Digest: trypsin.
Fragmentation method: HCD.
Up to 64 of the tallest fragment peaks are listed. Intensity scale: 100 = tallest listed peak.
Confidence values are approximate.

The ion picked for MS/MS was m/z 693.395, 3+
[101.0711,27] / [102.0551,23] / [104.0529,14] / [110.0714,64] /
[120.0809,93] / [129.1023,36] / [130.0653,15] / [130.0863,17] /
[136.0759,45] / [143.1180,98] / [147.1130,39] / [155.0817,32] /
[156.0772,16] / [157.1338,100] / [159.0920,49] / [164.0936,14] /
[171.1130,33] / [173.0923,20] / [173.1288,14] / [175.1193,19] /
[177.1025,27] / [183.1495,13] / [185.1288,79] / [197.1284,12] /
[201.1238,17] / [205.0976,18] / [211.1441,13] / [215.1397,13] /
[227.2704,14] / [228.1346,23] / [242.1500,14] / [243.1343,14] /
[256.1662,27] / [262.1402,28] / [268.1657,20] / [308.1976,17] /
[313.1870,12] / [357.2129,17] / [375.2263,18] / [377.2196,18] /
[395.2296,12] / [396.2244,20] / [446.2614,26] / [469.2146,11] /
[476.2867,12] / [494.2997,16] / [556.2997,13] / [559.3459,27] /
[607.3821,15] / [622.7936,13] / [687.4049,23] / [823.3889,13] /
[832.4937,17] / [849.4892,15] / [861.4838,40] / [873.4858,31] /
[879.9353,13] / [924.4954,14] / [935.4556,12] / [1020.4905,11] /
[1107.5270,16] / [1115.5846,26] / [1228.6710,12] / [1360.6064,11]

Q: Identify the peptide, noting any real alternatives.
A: ALATPPLSVINQWQLALDK [0.99]

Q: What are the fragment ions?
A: Q immonium (101.0711) | y1-H2O (129.1023) | y1-NH3 (130.0863) | y1 (147.1130) | a2 (157.1338) | W immonium (159.0920) | b2 (185.1288) | b3 (256.1662) | y2 (262.1402) | internal PPL (308.1976) | internal QLA (313.1870) | b4 (357.2129) | y3 (375.2263) | internal PPLS (395.2296) | y4 (446.2614) | internal PPLSV (494.2997) | y5 (559.3459) | internal PPLSVI (607.3821) | y6 (687.4049) | b9-H2O (832.4937) | y15 2+ (861.4838) | y7 (873.4858) | y9 (1115.5846) | y10 (1228.6710)

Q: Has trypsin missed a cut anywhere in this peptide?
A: Zero missed sites.

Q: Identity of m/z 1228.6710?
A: Peak m/z 1228.6710 -> y10: the last 10 residues (INQWQLALDK), charge 1+.